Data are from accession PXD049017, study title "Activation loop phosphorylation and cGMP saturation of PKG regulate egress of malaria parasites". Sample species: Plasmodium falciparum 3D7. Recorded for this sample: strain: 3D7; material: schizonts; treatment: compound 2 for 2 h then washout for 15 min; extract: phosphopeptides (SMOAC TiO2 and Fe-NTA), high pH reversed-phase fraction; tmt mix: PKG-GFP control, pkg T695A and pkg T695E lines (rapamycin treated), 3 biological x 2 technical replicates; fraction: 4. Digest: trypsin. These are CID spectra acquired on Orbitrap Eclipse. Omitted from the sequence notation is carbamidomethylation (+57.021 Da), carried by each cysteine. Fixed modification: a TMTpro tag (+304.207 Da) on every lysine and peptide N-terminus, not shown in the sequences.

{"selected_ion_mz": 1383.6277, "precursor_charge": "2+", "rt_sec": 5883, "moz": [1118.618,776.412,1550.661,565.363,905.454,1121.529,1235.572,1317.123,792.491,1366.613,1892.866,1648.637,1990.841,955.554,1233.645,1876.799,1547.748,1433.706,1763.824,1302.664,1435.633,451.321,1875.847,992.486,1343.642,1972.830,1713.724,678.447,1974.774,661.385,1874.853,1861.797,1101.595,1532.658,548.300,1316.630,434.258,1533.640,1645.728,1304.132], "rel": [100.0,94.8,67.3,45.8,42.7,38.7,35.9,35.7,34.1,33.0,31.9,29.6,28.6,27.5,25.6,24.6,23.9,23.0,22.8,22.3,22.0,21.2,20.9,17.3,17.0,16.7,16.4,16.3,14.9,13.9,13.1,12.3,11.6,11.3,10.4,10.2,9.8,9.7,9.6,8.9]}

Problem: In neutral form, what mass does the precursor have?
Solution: With 1.00728 as the proton mass, (m/z − 1.00728) × 2 = 2765.241 Da.

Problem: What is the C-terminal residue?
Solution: Lysine [K].

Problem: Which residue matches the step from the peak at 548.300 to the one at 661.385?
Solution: Delta = 113.085; match: leucine or isoleucine (L/I) (residue mass 113.084).

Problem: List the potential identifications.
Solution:
* ENLDESENMS(+79.97)DYYNINK [99%]

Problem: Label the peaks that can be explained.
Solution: y6+ (1118.618), b4+ (776.412), b11-H3PO4+ (1550.661), y2+ (565.363), b5+ (905.454), b7+ (1121.529), b8+ (1235.572), y4+ (792.491), b9+ (1366.613), y13-H3PO4+ (1892.866), b11+ (1648.637), y13+ (1990.841), y5+ (955.554), y7+ (1233.645), b13-H3PO4+ (1876.799), y10-H3PO4+ (1547.748), y9-H3PO4+ (1433.706), y12-H3PO4+ (1763.824), y8-H3PO4+ (1302.664), b10-H3PO4+ (1435.633), y1+ (451.321), b6+ (992.486), y13-H2O+ (1972.830), b12-H3PO4+ (1713.724), y3+ (678.447), b13+ (1974.774), b3+ (661.385), y12+ (1861.797), y6-NH3+ (1101.595), b2+ (548.300), b1+ (434.258), y10+ (1645.728)

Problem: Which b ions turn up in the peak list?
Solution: b1, b2, b3, b4, b5, b6, b7, b8, b9, b11 and b13.